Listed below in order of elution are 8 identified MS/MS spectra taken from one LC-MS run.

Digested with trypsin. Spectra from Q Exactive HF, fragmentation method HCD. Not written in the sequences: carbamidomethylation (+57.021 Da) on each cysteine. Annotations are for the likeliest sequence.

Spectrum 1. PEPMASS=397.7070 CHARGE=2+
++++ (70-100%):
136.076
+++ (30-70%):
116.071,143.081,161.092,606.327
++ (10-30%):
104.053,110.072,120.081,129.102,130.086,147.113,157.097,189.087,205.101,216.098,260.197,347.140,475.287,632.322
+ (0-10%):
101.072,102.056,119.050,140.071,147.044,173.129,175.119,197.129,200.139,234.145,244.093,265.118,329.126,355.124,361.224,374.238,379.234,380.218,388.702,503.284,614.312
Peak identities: y(1) +K (147.113) | y(2) +L (260.197) | y(3) +N (374.238) | y(4) +T (475.287) | y(5) +M (606.327) | b(2) +ST (189.087) | y(1)-H2O (129.102) | y(1)-NH3 (130.086) | a(2) (161.092) | parent-H2O^2+ (388.702) | internal MTN-H2O (329.126) | internal MTN (347.140) | Imm-M (104.053)
Ranked matches: {"STMTNLK": "98%"}

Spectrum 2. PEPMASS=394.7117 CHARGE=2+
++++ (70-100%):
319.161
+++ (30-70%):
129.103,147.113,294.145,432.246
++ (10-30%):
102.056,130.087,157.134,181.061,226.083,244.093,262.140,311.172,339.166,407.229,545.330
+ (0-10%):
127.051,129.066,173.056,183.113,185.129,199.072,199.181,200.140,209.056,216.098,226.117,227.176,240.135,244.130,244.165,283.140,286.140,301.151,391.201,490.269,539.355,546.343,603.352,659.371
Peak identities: y(1) +K (147.113) | y(2) +D (262.140) | y(3) +G (319.161) | y(4) +L (432.246) | y(5) +L (545.330) | y(6) +N (659.371) | b(2) +EN (244.093) | y(1)-H2O (129.103) | y(1)-NH3 (130.087) | y(2)-H2O (244.130) | y(3)-H2O (301.151) | b(2)-H2O (226.083) | b(3)-H2O (339.166) | a(1) (102.056) | a(2) (216.098) | internal GD (173.056) | internal LL-CO (199.181) | internal LL (227.176) | internal LGD (286.140)
Ranked matches: {"ENLLGDK": "99%"}

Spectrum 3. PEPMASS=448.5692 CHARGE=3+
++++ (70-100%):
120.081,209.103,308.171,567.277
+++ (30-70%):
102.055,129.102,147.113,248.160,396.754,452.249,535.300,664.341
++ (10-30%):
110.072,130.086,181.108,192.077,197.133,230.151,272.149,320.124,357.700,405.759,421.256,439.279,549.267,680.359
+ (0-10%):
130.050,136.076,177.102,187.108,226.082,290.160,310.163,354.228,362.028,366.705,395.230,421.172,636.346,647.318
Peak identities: y(1) +K (147.113) | y(2) +T (248.160) | y(3) +F (395.230) | y(4) +G (452.249) | y(5) +D (567.277) | y(6) +I (680.359) | b(2) +AH (209.103) | b(3) +V (308.171) | b(4) +I (421.256) | b(5) +N (535.300) | b(6) +E (664.341) | y(1)-H2O (129.102) | y(1)-NH3 (130.086) | y(2)-H2O (230.151) | y(5)-H2O (549.267) | b(3)-H2O (290.160) | b(6)-NH3 (647.318) | a(2) (181.108) | a(6) (636.346) | internal DGF (320.124) | internal DGFT (421.172) | Imm-E (102.055) | Imm-H (110.072) | Imm-F (120.081)
Ranked matches: {"AHVINEIDGFTK": "99%"}

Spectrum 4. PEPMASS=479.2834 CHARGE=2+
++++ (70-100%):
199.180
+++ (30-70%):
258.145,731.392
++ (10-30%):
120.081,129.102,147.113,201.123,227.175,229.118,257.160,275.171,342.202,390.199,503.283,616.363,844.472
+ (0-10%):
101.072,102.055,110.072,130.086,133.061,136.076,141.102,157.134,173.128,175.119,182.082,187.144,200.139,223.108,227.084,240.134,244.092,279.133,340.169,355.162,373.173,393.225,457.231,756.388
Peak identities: y(1) +K (147.113) | y(2) +Q (275.171) | y(3) +D (390.199) | y(4) +I (503.283) | y(5) +I (616.363) | y(6) +D (731.392) | y(7) +I (844.472) | b(2) +II (227.175) | b(3) +D (342.202) | y(1)-H2O (129.102) | y(1)-NH3 (130.086) | y(2)-H2O (257.160) | y(2)-NH3 (258.145) | y(3)-NH3 (373.173) | a(2) (199.180) | internal ID-CO (201.123) | internal ID (229.118) | internal DQ (244.092) | internal DIID (457.231) | Imm-Q (101.072)
Ranked matches: {"IIDIIDQK": "99%"}

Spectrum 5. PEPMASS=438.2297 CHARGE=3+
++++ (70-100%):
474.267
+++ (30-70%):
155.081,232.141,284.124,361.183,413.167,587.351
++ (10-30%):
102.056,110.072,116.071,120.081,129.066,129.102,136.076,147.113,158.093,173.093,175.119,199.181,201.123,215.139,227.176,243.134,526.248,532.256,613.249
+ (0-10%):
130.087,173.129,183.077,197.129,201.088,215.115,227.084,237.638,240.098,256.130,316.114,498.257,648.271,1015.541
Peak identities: y(1) +R (175.119) | y(2) +G (232.141) | y(3) +E (361.183) | y(4) +L (474.267) | y(4)^2+ (237.638) | y(5) +I (587.351) | y(9) (1015.541) | b(2) +EA (201.088) | b(6) (613.249) | y(1)-NH3 (158.093) | y(2)-NH3 (215.115) | b(2)-H2O (183.077) | a(1) (102.056) | a(2) (173.093) | internal PG (155.081) | internal II-CO (199.181) | internal EI-CO (215.139) | internal II (227.176) | internal EI (243.134) | internal PGE (284.124) | internal GEE (316.114) | internal PGEE (413.167) | internal PGEEI (526.248)
Ranked matches: {"EAPGEEIILEGR": "99%"}

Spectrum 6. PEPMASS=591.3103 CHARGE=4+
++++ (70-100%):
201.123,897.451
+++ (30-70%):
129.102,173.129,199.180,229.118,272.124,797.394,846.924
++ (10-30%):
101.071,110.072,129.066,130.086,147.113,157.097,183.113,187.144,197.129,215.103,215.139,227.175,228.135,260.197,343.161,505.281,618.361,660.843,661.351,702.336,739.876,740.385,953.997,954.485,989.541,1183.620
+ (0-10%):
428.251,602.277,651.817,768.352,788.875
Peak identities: y(1) +K (147.113) | y(2) +I (260.197) | y(4) +NM (505.281) | y(5) +I (618.361) | y(9) (989.541) | y(11) +GH (1183.620) | y(12)^2+ +H (660.843) | y(14)^2+ +SA (739.876) | y(15)^2+ +D (797.394) | y(16)^2+ +V (846.924) | y(17)^2+ +T (897.451) | y(18)^2+ +I (953.997) | b(2) +AG (129.066) | b(3) +V (228.135) | b(4) +D (343.161) | y(1)-H2O (129.102) | y(1)-NH3 (130.086) | y(15)-NH3^2+ (788.875) | a(2) (101.071) | internal GV (157.097) | internal TV-CO (173.129) | internal TV-H2O (183.113) | internal IT-CO (187.144) | internal IT-H2O (197.129) | internal II-CO (199.180) | internal TV (201.123) | internal VD (215.103) | internal IT (215.139) | internal II (227.175) | internal DI (229.118) | internal GVD (272.124) | Imm-H (110.072) | y(12)^2+ 13C (661.351) | y(14)^2+ 13C (740.385)
Ranked matches: {"AGVDIITVDSAHGHSQGVINMIK": "99%"}

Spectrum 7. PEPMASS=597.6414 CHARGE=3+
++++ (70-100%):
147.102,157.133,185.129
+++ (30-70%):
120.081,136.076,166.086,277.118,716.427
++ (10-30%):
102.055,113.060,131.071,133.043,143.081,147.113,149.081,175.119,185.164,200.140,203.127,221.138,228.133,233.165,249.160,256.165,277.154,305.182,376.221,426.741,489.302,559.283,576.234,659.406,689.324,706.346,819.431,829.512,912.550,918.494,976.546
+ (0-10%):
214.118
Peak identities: y(1) +K (147.113) | y(3) +GT (305.182) | y(4) +A (376.221) | y(5) +L (489.302) | y(7) +GL (659.406) | y(8) +G (716.427) | y(9) +L (829.512) | y(10) +M(ox) (976.546) | b(2) +AL (185.129) | b(3) +A (256.165) | y(10)-CH4SO (912.550) | a(2) (157.133) | internal LGG (228.133) | Imm-C(cam) (133.043)
Ranked matches: {"ALAAGGDCVM(ox)LGGLLAGTK": "99%"}

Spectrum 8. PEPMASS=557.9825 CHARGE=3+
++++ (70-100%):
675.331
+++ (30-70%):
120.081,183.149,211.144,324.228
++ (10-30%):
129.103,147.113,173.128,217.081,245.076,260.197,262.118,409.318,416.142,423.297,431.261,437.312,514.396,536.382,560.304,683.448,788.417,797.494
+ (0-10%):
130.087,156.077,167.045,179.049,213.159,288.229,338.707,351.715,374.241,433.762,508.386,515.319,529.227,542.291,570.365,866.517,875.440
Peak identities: y(1) +K (147.113) | y(2) +L (260.197) | y(3) +N (374.241) | y(4) +G (431.261) | y(5) +E (560.304) | y(6) +D (675.331) | y(7) +L (788.417) | y(8) +S (875.440) | b(2) +LP (211.144) | b(3) +I (324.228) | b(4) +I (437.312) | b(5) +V (536.382) | b(6) +F (683.448) | b(7) +N (797.494) | y(1)-H2O (129.103) | y(1)-NH3 (130.087) | y(5)-H2O (542.291) | b(8)-H2O (866.517) | a(2) (183.149) | a(4) (409.318) | a(5) (508.386) | internal IV (213.159) | internal DE-CO (217.081) | internal DE (245.076) | internal FN (262.118) | internal DEGN (416.142) | internal PIIV (423.297) | internal PIIVF (570.365) | Imm-F (120.081)
Ranked matches: {"LPIIVFNSLDEGNLK": "99%"}